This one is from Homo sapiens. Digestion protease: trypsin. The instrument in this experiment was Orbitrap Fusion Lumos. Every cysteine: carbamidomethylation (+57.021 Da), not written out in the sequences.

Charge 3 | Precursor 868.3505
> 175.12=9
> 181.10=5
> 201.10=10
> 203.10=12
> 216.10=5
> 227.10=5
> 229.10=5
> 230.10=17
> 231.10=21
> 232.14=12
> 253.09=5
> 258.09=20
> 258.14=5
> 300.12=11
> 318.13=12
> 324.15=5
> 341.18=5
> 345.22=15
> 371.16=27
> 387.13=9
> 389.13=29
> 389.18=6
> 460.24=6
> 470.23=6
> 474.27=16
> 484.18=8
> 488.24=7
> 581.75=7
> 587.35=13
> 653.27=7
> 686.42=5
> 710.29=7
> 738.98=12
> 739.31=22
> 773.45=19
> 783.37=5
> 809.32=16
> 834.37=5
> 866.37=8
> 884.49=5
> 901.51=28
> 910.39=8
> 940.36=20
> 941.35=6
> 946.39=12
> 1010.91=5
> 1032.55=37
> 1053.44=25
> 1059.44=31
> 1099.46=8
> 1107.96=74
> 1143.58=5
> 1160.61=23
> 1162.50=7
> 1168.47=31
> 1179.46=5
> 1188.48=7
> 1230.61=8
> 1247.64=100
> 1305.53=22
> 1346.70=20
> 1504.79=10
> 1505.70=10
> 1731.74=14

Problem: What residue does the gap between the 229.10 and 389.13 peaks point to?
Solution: The residue mass of cysteine (C) with carbamidomethylation is 160.03, which matches the gap of 160.03.

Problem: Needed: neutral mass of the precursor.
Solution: Subtract 1.00728 from the m/z and multiply the result by 3: 2602.030 Da.

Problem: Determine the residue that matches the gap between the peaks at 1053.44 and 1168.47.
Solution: The peaks are 115.03 apart, matching aspartate (D) with residue mass 115.03.

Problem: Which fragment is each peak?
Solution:
ion	m/z
y1	175.12
a2	201.10
b2	229.10
PPE internal	324.15
PEC internal	387.13
b3	389.13
CPPE internal	484.18
y9^2	653.27
y17^3	738.98
y17^3 isotope	739.31
y5	809.32
y13^2	866.37
y6	940.36
y14^2	946.39
y15^2	1010.91
y7	1053.44
y16^2	1059.44
y17^2	1107.96
y8	1168.47
y18-NH3^2	1179.46
y9	1305.53
y13	1731.74

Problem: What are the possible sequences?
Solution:
1. MPCPPECPESLHDLMCQCWR (prob. 99%)
Further peaks fit a co-eluting peptide: TESAVSQMQSVIELGR, 2+, precursor 867.94. Ions: b2 231.10, y2 232.14, b3 318.13, y3 345.22, y4 474.27, b5 488.24, y5 587.35, y6 686.42, y7 773.45, b8 834.37, y8 901.51, y9 1032.55, y10 1160.61, y11 1247.64, y12 1346.70, y14 1504.79